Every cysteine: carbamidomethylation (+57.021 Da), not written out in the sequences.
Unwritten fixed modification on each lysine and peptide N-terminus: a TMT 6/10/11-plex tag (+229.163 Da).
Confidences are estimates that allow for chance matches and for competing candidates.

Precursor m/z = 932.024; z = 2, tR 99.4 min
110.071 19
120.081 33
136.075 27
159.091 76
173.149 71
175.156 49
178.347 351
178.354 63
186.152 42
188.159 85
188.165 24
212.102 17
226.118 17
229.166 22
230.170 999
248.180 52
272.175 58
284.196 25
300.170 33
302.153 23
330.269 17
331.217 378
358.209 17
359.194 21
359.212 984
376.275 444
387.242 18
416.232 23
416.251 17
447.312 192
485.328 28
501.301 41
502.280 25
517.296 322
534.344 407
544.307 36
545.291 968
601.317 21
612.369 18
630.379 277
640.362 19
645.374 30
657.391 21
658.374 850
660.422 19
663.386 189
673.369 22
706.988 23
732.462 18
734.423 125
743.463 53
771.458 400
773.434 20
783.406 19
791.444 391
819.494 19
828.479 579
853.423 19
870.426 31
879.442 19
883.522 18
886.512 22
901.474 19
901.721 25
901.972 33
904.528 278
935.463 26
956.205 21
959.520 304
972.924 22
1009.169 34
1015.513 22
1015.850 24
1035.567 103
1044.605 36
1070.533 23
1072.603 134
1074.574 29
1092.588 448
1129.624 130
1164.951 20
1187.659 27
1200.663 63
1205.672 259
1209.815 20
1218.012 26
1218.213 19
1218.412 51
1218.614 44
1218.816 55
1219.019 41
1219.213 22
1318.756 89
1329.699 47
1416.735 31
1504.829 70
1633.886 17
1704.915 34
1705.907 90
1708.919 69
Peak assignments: 376.275 = y(1)+ +K, 447.312 = y(2)+ +A, 534.344 = y(3)+ +S, 663.386 = y(4)+ +E, 734.423 = y(5)+ +A, 791.444 = y(6)+ +G, 904.528 = y(7)+ +L, 1035.567 = y(8)+ +M, 1092.588 = y(9)+ +G, 1205.672 = y(10)+ +L, 1318.756 = y(11)+ +L, 1504.829 = y(12)+ +W, 359.212 = b(1)+ +E, 545.291 = b(2)+ +W, 658.374 = b(3)+ +L, 771.458 = b(4)+ +L, 828.479 = b(5)+ +G, 959.520 = b(6)+ +M, 1072.603 = b(7)+ +L, 1129.624 = b(8)+ +G, 1200.663 = b(9)+ +A, 1329.699 = b(10)+ +E, 1416.735 = b(11)+ +S, 645.374 = y(4)-H2O+, 773.434 = y(6)-H2O+, 886.512 = y(7)-H2O+, 1074.574 = y(9)-H2O+, 1187.659 = y(10)-H2O+, 640.362 = b(3)-H2O+, 331.217 = a(1)+, 517.296 = a(2)+, 630.379 = a(3)+, 743.463 = a(4)+, 1044.605 = a(7)+, 272.175 = int(WL-CO), 284.196 = int(LLG), 300.170 = int(WL), 302.153 = int(LGM), 159.091 = W immonium, 230.170 = whole tag
Sequences that fit:
- EWLLGMLGAESAK (prob. 99%)
Matched intensity: 82%
Cleavages seen: 12 of 12
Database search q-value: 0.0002
Source protein: DNA topoisomerase 2-alpha (TOP2A, P11388)
Position in protein: 1035-1047
Organism: Homo sapiens

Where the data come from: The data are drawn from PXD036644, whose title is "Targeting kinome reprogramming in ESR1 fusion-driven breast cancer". The study covers Homo sapiens and Mus musculus. The peptides result from digestion with trypsin. Instrument: LTQ Orbitrap; fragmentation: HCD.